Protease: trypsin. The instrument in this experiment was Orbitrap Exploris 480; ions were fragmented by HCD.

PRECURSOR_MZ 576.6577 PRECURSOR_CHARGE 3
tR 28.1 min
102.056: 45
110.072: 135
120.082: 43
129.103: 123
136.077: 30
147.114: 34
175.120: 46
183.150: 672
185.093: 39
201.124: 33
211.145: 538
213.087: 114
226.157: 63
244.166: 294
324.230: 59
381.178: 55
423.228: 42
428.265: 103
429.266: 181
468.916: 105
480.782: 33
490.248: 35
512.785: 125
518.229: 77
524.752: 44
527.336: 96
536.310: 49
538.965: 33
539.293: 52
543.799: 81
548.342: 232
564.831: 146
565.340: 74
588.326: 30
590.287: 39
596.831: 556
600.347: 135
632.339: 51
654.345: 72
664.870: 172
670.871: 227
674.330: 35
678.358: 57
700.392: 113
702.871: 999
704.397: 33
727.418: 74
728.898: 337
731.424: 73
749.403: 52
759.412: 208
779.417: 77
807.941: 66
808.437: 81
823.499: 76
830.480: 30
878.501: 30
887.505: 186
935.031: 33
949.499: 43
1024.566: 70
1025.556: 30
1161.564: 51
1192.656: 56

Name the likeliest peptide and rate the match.
LPLPDPAHGVVQM(ox)LPK [secure, 99%]

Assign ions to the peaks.
110.072: immonium H, 129.103: y1-H2O+, 147.114: y1+, 183.150: a2+, 185.093: internal PD-CO, 211.145: b2+, 213.087: internal PD, 226.157: y2-H2O+, 244.166: y2+, 324.230: b3+, 381.178: internal PDPA, 423.228: internal PLPD, 468.916: y13+++, 512.785: y9++, 536.310: b5+, 538.965: y15+++, 564.831: y11-CH4SO++, 596.831: y11++, 632.339: y5+, 654.345: y12++, 670.871: y13-CH4SO++, 702.871: y13++, 704.397: b7+, 727.418: y14-CH4SO++, 759.412: y14++, 807.941: y15++, 808.437: y15++ M+1, 830.480: y7+, 887.505: y8+, 1024.566: y9+, 1192.656: y11+